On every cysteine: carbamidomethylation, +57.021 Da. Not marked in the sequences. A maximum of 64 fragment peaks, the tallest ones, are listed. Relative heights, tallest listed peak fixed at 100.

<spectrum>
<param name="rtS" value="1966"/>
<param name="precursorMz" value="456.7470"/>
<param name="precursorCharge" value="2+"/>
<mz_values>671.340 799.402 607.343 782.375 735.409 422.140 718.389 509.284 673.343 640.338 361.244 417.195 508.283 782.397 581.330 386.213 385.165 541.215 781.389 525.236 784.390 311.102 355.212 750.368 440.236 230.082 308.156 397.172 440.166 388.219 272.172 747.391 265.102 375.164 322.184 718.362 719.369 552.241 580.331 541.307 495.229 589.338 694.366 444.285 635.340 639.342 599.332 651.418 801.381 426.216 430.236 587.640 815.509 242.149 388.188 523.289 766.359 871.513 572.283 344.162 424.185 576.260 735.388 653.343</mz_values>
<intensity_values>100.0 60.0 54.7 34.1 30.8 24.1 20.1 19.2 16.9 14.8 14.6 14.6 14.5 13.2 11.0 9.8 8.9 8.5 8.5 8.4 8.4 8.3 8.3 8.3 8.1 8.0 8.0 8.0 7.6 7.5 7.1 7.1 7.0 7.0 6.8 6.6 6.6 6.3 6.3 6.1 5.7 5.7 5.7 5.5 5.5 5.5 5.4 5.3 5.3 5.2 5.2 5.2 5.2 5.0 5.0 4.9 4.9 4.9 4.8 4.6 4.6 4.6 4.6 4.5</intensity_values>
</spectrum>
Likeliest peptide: IQYM(ox)LTK
ID confidence: 95%
Other contenders: none found
Formula: C41H69N9O12S; Theoretical neutral mass: 911.4786 Da; Mass error: +0.9 ppm; Explained intensity: 41%; Bonds covered: 4 of 6; Observed mass: 911.479 Da; Residues whose order the peaks leave open: L5-K7
Fragment matches: 242.149 b2, 361.244 y3, 388.188 b3-NH3, 508.283 y4, 525.236 internal YM(ox)LT, 552.241 b4, 607.343 y5-CH4SO, 671.340 y5, 781.389 y6-H2O, 782.375 y6-NH3, 799.402 y6

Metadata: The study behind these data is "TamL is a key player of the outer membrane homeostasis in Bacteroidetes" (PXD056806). Sample source (organism): Flavobacterium johnsoniae. The study asks what the TamA-like lipoprotein TamL does in the Bacteroidota Flavobacterium johnsoniae, using an IPTG-controlled TamL depletion strain. Cells were grown with IPTG (TamL expressed) or without it (TamL depleted), and outer membrane fractions and outer membrane vesicles were compared by label-free proteomics, with lipidomics and pull-downs as further analyses. The sample: medium: CYE medium. The protein sample was treated with trypsin for digestion. The instrument in this experiment was timsTOF Pro.